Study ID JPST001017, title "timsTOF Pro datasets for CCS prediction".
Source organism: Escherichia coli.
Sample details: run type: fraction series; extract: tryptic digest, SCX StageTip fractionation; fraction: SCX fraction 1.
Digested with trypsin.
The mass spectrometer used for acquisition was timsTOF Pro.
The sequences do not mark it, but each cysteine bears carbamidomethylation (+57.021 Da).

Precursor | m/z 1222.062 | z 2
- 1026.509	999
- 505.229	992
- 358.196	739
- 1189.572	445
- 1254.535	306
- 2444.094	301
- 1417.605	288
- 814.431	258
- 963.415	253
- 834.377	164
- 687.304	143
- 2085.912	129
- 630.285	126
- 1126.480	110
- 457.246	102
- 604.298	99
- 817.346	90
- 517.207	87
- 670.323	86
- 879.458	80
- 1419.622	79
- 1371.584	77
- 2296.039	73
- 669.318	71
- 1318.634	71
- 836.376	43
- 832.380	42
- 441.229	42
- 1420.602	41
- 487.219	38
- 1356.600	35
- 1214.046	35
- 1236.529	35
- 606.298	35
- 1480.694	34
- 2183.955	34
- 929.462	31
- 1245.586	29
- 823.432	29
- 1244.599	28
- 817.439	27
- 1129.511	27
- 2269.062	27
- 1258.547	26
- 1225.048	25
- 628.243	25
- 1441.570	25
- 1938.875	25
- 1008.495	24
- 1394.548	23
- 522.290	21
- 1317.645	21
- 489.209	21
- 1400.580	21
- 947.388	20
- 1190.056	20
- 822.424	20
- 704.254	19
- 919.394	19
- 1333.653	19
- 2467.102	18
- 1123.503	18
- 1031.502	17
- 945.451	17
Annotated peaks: 1026.51 (y9) | 505.23 (y4) | 358.20 (y3) | 1189.57 (y10) | 1254.54 (b10) | 1417.61 (b11) | 814.43 (y7) | 963.42 (b8) | 834.38 (b7) | 687.30 (b6) | 2085.91 (b17) | 630.29 (b5) | 1126.48 (b9) | 457.25 (int PLVM(ox)) | 604.30 (y5) | 817.35 (b7-NH3) | 517.21 (b4) | 2296.04 (b19) | 669.32 (int PDPLVM(ox)) | 441.23 (y4-CH4SO) | 487.22 (y4-H2O) | 1236.53 (b10-H2O) | 1480.69 (y12) | 929.46 (y8) | 1938.88 (b16) | 1008.50 (y9-H2O) | 522.29 (int PDPLV) | 1317.65 (y11) | 489.21 (a4) | 1400.58 (b11-NH3) | 1190.06 (prec-CH4SO^2)
Peptide candidates: {"ICNELGFEYQYPDPLVM(ox)PLE": "99%"}
PTMs: oxidation on M17
Elemental formula: C111H163N23O35S2
Protein: Protein YeeZ (yeeZ, P0AD13)
Organism: Escherichia coli
Observed mass: 2442.109 Da